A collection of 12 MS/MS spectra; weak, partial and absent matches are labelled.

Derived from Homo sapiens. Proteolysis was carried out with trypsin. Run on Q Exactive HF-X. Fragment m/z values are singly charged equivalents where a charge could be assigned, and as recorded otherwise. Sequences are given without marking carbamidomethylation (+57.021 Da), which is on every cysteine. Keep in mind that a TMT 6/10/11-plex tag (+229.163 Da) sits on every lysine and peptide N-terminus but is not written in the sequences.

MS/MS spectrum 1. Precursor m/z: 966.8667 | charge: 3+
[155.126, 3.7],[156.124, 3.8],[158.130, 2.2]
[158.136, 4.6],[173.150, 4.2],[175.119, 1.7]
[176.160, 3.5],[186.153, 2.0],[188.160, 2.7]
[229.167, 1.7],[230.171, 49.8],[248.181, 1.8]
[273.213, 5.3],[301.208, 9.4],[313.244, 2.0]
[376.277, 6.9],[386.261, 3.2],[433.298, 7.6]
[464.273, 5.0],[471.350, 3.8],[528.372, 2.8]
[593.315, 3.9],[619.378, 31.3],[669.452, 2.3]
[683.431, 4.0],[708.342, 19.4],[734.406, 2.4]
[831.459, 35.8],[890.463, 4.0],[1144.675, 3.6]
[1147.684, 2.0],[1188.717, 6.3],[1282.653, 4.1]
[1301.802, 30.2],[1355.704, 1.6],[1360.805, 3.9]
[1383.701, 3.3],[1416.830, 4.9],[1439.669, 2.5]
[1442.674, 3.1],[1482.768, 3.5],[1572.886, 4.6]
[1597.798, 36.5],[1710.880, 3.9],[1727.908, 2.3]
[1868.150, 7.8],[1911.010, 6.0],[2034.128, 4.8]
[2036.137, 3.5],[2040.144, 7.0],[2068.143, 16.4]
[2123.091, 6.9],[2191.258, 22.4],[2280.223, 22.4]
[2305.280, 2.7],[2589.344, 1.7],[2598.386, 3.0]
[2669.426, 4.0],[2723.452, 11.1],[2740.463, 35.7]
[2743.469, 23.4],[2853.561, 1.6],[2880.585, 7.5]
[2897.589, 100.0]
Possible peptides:
- AYEDGCKTVDLKPDWGK - 0.99
Explained peaks:
mz,ion
230.171,intact tag
273.213,a1+
301.208,b1+
376.277,y1+
433.298,y2+
464.273,b2+
471.350,int(LK)
593.315,b3+
619.378,y3+
683.431,int(DLKP)
708.342,b4+
734.406,y4+
831.459,y5+
1188.717,y6+
1282.653,b7+
1301.802,y7+
1355.704,a8+
1383.701,b8+
1416.830,y8+
1482.768,b9+
1597.798,b10+
1710.880,b11+
2040.144,a12+
2068.143,b12+
2191.258,y13+
2280.223,b14+
2598.386,y16+

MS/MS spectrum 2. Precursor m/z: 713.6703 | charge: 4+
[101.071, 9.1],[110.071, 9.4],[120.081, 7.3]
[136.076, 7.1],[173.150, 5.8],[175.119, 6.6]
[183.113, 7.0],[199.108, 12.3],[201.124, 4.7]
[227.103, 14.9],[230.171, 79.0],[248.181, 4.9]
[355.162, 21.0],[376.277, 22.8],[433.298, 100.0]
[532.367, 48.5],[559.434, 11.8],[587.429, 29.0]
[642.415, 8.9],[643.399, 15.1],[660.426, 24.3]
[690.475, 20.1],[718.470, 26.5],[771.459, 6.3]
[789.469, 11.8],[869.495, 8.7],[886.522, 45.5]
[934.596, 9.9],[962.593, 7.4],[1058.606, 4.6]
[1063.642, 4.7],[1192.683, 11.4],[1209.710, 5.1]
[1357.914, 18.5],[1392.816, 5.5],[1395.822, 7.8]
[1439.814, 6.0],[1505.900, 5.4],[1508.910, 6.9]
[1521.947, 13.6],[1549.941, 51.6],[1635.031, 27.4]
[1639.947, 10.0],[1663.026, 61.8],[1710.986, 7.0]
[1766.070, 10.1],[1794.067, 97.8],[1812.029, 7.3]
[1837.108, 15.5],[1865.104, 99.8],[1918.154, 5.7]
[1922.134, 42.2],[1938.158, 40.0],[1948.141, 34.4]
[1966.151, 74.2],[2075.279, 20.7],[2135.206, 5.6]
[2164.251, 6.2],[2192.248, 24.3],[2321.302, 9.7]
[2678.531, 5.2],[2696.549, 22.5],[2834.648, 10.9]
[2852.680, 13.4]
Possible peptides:
- KMPFTEKIMATPEQVGK - 0.99
Explained peaks:
mz,ion
101.071,imm. Q
120.081,imm. F
199.108,int(TP)
227.103,int(PE)
230.171,intact tag
355.162,int(PEQ)
376.277,y1+
433.298,y2+
532.367,y3+
559.434,a1+
587.429,b1+
642.415,y4-H2O+
643.399,y4-NH3+
660.426,y4+
690.475,a2+
718.470,b2+
771.459,y5-H2O+
789.469,y5+
869.495,y6-NH3+
886.522,y6+
934.596,a4+
962.593,b4+
1058.606,y8+
1063.642,b5+
1192.683,b6+
1521.947,a7+
1549.941,b7+
1635.031,a8+
1663.026,b8+
1766.070,a9+
1794.067,b9+
1837.108,a10+
1865.104,b10+
1938.158,a11+
1948.141,b11-H2O+
1966.151,b11+
2164.251,a13+
2192.248,b13+

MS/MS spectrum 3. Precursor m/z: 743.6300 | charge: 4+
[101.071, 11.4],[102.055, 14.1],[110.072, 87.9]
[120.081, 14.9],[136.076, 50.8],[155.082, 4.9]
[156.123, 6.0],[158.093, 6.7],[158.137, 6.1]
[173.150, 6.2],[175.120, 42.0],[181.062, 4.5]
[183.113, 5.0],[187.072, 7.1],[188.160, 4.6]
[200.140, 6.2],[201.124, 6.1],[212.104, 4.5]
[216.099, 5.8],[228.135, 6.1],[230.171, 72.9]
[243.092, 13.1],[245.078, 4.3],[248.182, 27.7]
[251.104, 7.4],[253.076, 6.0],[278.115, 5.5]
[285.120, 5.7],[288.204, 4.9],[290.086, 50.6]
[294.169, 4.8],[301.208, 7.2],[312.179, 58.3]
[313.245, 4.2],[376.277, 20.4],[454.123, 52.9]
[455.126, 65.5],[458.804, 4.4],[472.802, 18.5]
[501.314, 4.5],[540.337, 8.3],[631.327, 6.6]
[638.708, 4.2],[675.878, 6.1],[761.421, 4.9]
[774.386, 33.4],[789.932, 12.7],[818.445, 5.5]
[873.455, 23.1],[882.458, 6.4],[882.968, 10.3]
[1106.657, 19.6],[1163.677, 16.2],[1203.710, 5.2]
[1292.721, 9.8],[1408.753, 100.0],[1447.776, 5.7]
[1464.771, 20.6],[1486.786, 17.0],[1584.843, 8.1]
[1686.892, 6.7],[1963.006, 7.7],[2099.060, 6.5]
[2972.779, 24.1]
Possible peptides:
- ATGEADVHFETHEDAVAAMLKDR - 0.90
Explained peaks:
mz,ion
102.055,imm. E
110.072,imm. H
120.081,imm. F
158.093,y1-NH3+
175.120,y1+
230.171,intact tag
301.208,b1+
774.386,b6+
873.455,b7+
1203.710,y9+
1447.776,y11+
1584.843,y12+
2099.060,y16+

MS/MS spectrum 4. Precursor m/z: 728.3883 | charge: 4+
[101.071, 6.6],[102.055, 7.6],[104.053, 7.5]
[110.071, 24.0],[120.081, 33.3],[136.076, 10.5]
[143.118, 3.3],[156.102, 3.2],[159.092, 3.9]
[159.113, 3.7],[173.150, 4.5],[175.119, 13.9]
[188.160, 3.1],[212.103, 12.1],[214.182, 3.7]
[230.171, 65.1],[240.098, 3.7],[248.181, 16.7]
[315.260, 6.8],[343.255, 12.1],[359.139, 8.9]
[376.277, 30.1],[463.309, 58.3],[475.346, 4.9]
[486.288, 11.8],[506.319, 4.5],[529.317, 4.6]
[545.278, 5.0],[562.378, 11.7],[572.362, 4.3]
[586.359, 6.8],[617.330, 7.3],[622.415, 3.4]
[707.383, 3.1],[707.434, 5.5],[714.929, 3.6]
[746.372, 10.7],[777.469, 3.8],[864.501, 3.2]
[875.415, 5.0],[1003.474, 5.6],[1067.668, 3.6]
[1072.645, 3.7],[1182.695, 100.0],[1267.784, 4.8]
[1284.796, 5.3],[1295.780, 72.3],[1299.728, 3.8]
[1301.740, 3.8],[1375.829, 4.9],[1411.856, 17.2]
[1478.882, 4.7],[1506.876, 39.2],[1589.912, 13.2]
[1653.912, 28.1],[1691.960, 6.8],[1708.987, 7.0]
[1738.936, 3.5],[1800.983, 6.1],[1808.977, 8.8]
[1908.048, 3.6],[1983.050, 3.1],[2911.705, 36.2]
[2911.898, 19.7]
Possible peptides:
- IYFGKDIPNM(ox)FMDSAGSVSK - 0.95
Explained peaks:
mz,ion
104.053,imm. M
120.081,imm. F
136.076,imm. Y
212.103,int(PN)
230.171,intact tag
315.260,a1+
343.255,b1+
359.139,int(PNM(ox))
376.277,y1+
463.309,y2+
506.319,b2+
562.378,y3+
777.469,y6+
864.501,y7+
1067.668,b5+
1182.695,b6+
1267.784,a7+
1295.780,b7+
1478.882,a9+
1506.876,b9+
1589.912,b10-CH4SO+
1653.912,b10+
1800.983,b11+
1983.050,b13-CH4SO+

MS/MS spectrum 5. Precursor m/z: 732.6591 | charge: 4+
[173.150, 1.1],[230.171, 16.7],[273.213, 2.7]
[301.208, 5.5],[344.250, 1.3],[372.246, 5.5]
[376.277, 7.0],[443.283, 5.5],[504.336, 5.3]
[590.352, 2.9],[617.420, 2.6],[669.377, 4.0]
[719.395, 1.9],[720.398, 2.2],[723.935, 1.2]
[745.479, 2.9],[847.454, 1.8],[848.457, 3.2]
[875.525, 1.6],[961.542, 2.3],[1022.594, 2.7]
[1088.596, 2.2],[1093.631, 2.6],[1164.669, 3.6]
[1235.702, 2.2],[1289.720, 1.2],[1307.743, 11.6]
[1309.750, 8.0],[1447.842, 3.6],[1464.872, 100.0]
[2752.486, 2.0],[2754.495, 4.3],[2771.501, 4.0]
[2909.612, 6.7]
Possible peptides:
- SLVKWESENKM(ox)VCEQK - 0.60
- other - 0.40
Explained peaks:
mz,ion
230.171,intact tag
376.277,y1+
504.336,y2+

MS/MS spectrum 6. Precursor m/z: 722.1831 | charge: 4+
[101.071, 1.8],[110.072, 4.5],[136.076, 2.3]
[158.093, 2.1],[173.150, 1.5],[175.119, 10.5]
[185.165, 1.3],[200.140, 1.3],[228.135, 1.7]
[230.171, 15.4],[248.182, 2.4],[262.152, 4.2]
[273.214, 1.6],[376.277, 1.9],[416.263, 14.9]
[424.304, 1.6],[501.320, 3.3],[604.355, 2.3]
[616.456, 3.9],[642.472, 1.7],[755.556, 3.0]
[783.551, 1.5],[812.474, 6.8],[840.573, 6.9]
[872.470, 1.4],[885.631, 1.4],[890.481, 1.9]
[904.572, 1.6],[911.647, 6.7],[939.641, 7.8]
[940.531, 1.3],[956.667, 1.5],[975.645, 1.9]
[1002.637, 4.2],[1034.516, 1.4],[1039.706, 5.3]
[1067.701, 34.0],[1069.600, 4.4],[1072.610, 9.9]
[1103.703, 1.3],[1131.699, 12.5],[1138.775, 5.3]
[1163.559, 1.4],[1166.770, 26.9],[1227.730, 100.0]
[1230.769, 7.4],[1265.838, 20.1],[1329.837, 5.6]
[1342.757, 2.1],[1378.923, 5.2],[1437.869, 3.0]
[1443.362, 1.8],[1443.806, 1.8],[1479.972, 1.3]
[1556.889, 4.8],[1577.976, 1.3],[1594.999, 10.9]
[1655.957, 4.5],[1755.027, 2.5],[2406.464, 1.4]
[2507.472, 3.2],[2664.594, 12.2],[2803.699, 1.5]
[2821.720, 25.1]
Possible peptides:
- M(ox)KLGVQVVITDPEKLDQIR - 0.99
Explained peaks:
mz,ion
101.071,imm. Q
158.093,y1-NH3+
175.119,y1+
230.171,intact tag
416.263,y3+
501.320,y6++
783.551,b3-CH4SO+
812.474,int(PEKLD)
840.573,b4-CH4SO+
904.572,b4+
939.641,b5-CH4SO+
940.531,int(PEKLDQ)
1067.701,b6-CH4SO+
1103.703,a6+
1131.699,b6+
1166.770,b7-CH4SO+
1227.730,y8+
1230.769,b7+
1265.838,b8-CH4SO+
1329.837,b8+
1342.757,y9+
1378.923,b9-CH4SO+
1443.362,precursor++
1443.806,y10+
1479.972,b10-CH4SO+
1556.889,y11+
1594.999,b11-CH4SO+
1655.957,y12+
1755.027,y13+
2406.464,b16-CH4SO+

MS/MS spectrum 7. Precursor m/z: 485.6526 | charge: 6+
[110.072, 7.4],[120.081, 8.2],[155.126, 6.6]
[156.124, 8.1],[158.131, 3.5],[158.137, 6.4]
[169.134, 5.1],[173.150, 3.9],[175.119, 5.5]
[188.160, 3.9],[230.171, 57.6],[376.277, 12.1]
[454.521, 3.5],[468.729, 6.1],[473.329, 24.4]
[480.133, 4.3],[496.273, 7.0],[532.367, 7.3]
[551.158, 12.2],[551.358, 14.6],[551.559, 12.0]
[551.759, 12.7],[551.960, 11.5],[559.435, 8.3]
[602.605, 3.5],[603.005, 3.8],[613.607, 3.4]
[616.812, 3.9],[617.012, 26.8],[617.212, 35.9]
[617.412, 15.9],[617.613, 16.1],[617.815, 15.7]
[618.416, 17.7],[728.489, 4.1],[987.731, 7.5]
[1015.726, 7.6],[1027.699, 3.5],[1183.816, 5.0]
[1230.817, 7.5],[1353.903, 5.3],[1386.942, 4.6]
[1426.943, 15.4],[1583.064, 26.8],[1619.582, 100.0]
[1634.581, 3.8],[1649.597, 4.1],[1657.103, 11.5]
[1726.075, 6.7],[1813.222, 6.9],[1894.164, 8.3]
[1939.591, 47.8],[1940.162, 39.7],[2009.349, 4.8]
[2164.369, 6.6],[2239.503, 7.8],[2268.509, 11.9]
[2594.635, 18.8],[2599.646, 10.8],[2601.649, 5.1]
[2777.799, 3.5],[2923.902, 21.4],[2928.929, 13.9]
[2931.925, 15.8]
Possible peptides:
- KAKPAPSKTQARPVGVK - 0.90
Explained peaks:
mz,ion
230.171,intact tag
376.277,y1+
532.367,y3+
559.435,a1+
728.489,y5+
987.731,a3+
1015.726,b3+
1183.816,b5+
1726.075,y12+
1894.164,y14+
2164.369,b12-NH3+

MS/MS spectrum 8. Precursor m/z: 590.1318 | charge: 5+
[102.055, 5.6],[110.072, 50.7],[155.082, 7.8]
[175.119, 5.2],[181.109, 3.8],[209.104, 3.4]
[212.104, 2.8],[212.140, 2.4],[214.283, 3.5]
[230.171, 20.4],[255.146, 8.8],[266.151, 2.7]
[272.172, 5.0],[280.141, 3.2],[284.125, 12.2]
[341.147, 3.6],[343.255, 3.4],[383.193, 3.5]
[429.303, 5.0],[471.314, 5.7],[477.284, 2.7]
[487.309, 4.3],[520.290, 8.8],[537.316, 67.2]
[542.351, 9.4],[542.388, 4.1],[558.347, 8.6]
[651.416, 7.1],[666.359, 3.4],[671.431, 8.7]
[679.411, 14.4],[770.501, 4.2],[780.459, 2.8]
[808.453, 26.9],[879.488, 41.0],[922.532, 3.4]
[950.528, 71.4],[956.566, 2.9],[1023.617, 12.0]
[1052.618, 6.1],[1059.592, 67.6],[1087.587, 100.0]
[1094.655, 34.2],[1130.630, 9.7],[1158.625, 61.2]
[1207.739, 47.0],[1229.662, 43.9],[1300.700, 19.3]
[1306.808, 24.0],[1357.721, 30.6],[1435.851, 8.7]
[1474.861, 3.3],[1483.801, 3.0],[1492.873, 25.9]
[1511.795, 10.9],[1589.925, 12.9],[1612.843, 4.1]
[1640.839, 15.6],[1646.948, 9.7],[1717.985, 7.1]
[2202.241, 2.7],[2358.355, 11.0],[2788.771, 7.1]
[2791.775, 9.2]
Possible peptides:
- LQAHEAAHAAAGPGEVLAKEPPAPR - 0.99
Explained peaks:
mz,ion
102.055,imm. E
110.072,imm. H
155.082,int(GP)
175.119,y1+
181.109,int(AH-CO)
209.104,int(AH)
212.104,int(GPG)
230.171,intact tag
255.146,y2-NH3+
266.151,int(PPA)
272.172,y2+
280.141,int(AAH)
284.125,int(PGE)
341.147,int(GPGE)
343.255,b1+
383.193,int(PGEV)
429.303,int(AK)
471.314,b2+
487.309,int(KE)
520.290,y5-NH3+
537.316,y5+
542.351,b3+
542.388,int(LAK)
558.347,int(AKE)
651.416,a4+
666.359,y6+
671.431,int(LAKE)
679.411,b4+
780.459,a5+
808.453,b5+
879.488,b6+
922.532,a7+
950.528,b7+
1023.617,y7+
1059.592,a8+
1087.587,b8+
1094.655,y8+
1130.630,a9+
1158.625,b9+
1207.739,y9+
1229.662,b10+
1300.700,b11+
1306.808,y10+
1357.721,b12+
1435.851,y11+
1474.861,y12-H2O+
1483.801,a14+
1492.873,y12+
1511.795,b14+
1589.925,y13+
1612.843,a15+
1640.839,b15+
1646.948,y14+
1717.985,y15+

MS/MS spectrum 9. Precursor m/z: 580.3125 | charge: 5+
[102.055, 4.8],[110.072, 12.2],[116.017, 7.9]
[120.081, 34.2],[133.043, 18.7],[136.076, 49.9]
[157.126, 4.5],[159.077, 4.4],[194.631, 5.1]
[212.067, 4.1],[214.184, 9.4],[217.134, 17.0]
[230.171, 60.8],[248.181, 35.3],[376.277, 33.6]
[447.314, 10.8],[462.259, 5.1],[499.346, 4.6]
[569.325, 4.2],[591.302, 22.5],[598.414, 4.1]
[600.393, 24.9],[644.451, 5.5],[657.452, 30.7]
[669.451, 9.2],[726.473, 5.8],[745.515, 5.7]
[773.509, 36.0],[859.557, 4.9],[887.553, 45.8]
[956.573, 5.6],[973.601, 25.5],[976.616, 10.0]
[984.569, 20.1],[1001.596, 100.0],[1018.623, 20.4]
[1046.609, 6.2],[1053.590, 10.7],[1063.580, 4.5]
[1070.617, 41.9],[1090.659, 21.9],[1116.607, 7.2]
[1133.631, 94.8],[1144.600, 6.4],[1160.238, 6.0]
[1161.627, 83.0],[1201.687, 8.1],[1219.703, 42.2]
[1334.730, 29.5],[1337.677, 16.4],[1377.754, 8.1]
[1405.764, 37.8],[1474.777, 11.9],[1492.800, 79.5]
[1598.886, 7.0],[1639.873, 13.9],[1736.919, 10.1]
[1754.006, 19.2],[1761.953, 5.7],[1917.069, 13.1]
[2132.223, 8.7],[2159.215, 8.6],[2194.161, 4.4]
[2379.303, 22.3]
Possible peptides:
- WKNNCPFSADENYRPLAK - 0.99
Explained peaks:
mz,ion
102.055,imm. E
120.081,imm. F
133.043,imm. C(cam)
136.076,imm. Y
159.077,int(SA)
230.171,intact tag
376.277,y1+
447.314,y2+
657.452,y4+
745.515,a2+
773.509,b2+
859.557,a3+
887.553,b3+
973.601,a4+
976.616,y6+
984.569,b4-NH3+
1001.596,b4+
1090.659,y7+
1133.631,a5+
1144.600,b5-NH3+
1161.627,b5+
1201.687,y8-H2O+
1219.703,y8+
1334.730,y9+
1474.777,b8-H2O+
1639.873,y12+
1736.919,y13+

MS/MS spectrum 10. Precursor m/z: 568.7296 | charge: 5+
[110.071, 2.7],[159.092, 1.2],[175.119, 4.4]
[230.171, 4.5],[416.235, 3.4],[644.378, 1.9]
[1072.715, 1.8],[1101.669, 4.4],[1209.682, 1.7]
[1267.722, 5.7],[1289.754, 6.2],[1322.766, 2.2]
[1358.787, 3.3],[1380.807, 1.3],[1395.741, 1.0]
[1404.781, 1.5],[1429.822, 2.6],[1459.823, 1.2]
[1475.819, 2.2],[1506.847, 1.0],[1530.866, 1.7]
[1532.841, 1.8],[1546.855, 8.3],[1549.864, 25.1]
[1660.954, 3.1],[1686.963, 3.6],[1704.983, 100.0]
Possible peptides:
- FHPKPSDLHLQTGYKVER - 0.90
Explained peaks:
mz,ion
110.071,imm. H
175.119,y1+
230.171,intact tag
1209.682,y8+
1267.722,b7+
1322.766,y9+
1380.807,b8+
1459.823,y10+

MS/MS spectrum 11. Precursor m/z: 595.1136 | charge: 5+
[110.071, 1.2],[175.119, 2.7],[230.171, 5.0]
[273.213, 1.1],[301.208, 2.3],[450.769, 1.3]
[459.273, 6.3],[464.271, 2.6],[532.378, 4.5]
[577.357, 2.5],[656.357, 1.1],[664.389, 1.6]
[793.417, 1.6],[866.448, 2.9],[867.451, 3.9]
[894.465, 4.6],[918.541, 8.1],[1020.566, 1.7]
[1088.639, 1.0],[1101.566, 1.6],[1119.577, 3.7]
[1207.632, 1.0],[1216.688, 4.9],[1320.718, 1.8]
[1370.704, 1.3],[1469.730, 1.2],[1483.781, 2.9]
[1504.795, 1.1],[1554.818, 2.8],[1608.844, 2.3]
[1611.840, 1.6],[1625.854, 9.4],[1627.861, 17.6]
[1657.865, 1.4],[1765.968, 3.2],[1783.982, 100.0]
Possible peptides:
- SQPNHTPAGPPGPSSNPVSNGKETR - 0.90
Explained peaks:
mz,ion
110.071,imm. H
175.119,y1+
230.171,intact tag
656.357,b4+
793.417,b5+
894.465,b6+
1020.566,y7+
1101.566,b9-H2O+
1119.577,b9+
1216.688,y9+
1370.704,b12+
1504.795,y12+

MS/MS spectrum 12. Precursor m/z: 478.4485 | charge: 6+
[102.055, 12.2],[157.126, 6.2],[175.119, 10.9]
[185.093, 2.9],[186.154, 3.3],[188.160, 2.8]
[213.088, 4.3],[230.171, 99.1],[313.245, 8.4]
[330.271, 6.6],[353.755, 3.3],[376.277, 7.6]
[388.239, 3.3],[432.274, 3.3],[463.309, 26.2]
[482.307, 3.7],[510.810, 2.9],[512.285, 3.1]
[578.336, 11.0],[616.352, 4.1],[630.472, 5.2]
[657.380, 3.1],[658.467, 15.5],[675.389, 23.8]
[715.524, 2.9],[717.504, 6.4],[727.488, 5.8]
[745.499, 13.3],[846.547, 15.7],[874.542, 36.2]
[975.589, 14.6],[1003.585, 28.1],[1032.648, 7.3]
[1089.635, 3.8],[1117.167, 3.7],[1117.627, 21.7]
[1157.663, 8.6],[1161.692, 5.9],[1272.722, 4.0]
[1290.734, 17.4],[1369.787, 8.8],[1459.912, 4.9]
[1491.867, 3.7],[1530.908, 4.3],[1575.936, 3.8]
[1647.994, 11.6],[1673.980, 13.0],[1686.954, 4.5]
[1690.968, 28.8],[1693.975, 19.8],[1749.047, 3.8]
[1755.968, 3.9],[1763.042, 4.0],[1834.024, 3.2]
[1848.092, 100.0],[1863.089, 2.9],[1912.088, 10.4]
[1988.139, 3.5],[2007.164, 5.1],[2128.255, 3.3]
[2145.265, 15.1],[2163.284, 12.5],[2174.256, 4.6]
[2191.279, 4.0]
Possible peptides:
- AKSEENTKEEKPDSK - 0.99
Explained peaks:
mz,ion
102.055,imm. E
230.171,intact tag
376.277,y1+
463.309,y2+
578.336,y3+
616.352,int(KEE)
630.472,a2+
657.380,y4-H2O+
658.467,b2+
675.389,y4+
717.504,a3+
727.488,b3-H2O+
745.499,b3+
846.547,a4+
874.542,b4+
975.589,a5+
1003.585,b5+
1032.648,y5+
1089.635,a6+
1117.627,b6+
1161.692,y6+
1272.722,y7-H2O+
1290.734,y7+
1575.936,b8+
1647.994,y8+
1686.954,b9-H2O+
1749.047,y9+
1834.024,b10+
1863.089,y10+
2163.284,a11+
2174.256,b11-NH3+
2191.279,b11+